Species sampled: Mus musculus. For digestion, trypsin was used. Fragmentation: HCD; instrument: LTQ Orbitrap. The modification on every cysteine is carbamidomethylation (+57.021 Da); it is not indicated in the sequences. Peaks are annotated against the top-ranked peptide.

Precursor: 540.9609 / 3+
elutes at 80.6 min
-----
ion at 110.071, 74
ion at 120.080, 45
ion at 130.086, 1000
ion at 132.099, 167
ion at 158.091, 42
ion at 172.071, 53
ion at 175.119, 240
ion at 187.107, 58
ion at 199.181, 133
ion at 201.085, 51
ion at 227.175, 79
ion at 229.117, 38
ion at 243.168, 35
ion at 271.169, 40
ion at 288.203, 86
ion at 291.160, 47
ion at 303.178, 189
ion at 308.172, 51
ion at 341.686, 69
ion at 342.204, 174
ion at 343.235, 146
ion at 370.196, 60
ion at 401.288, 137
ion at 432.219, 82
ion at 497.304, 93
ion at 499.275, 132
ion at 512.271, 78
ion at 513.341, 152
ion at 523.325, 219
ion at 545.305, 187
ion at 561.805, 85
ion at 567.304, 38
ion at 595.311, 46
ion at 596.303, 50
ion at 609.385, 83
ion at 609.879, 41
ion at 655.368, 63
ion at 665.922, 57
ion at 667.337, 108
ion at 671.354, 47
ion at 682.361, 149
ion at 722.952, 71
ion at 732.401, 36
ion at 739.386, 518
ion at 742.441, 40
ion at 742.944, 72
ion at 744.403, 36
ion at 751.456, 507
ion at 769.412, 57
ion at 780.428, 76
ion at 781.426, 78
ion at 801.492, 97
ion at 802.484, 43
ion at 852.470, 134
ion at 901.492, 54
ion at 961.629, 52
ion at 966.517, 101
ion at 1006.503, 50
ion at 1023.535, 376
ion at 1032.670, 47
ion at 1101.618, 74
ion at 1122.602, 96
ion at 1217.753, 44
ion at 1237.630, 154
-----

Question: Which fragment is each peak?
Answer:
110.071	H immonium
130.086	a(1)+
158.091	y(1)-NH3+
172.071	internal GN
175.119	y(1)+
199.181	internal LL-CO
227.175	internal LL
229.117	internal LD
243.168	a(2)+
271.169	b(2)+
303.178	y(2)+
308.172	internal IGH
341.686	y(5)++
342.204	internal LLD
370.196	y(6)++
432.219	y(3)+
499.275	b(4)+
512.271	y(9)++
545.305	y(4)+
561.805	y(10)++
655.368	b(6)+
682.361	y(5)+
732.401	y(13)++
739.386	y(6)+
769.412	b(7)+
852.470	y(7)+
966.517	y(8)+
1006.503	y(9)-NH3+
1023.535	y(9)+
1122.602	y(10)+
1237.630	y(11)+

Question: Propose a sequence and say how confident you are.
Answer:
  (me2)-ELLDVGNIGHLEQR (0.90)

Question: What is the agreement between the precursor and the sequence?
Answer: The expected m/z is 540.9616, making the error -1.4 ppm.

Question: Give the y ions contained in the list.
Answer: y1, y2, y3, y4, y5, y6, y7, y8, y9, y10, y11 and y13.

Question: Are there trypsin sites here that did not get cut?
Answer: The peptide contains none.

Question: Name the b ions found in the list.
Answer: b2, b4, b6 and b7.